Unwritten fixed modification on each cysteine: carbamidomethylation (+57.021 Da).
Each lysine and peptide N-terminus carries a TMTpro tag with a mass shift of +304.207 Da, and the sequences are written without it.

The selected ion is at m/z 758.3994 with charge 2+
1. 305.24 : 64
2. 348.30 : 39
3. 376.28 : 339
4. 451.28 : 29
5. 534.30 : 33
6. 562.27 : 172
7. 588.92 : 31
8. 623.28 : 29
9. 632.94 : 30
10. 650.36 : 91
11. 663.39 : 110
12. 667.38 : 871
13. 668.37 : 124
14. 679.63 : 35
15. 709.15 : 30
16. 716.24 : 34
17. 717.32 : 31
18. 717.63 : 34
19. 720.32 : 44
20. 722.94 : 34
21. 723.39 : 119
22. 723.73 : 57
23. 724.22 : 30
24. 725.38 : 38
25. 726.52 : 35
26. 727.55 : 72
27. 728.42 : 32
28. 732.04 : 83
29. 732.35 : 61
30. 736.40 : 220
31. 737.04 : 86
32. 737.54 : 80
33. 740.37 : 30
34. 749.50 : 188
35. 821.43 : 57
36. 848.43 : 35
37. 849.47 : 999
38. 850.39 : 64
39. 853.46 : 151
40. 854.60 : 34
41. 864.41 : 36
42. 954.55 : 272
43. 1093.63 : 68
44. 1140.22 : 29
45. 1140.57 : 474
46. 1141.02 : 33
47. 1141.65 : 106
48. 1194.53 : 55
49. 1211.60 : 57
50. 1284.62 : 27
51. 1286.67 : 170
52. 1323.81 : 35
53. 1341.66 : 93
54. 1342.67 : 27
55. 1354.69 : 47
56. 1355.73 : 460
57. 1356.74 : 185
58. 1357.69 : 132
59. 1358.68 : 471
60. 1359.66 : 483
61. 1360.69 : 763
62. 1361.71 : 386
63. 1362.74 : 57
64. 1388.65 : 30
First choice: AWTGEPFTFR (0.99)
Modifications: only the fixed ones; Precursor mass error: -0.0 ppm; Bond coverage: 8 of 9; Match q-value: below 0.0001; Observed mass: 1514.784 Da; Stretches of unproven order: P6-F7
Fragment matches:
667.38 → y5
853.46 → y7
954.55 → y8
1140.57 → y9
376.28 → b1
562.27 → b2
663.39 → b3
720.32 → b4
849.47 → b5
1093.63 → b7
1194.53 → b8
1341.66 → b9
305.24 → y2-NH3
650.36 → y5-NH3
1323.81 → b9-H2O
348.30 → a1
534.30 → a2
821.43 → a5
749.50 → precursor-H2O²⁺
668.37 → y5+i
850.39 → b5+i
854.60 → y7+i
1342.67 → b9+i

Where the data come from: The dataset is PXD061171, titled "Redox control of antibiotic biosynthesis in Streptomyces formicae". Species of origin: Streptomyces formicae. The sample: material: whole-cell biomass; medium: SFM agar; time: 5 days growth. The peptides come from proteins digested with trypsin. Peptides were fragmented with CID and the spectra were recorded on Orbitrap Eclipse. The fragment scans are low resolution (about ±0.5 m/z).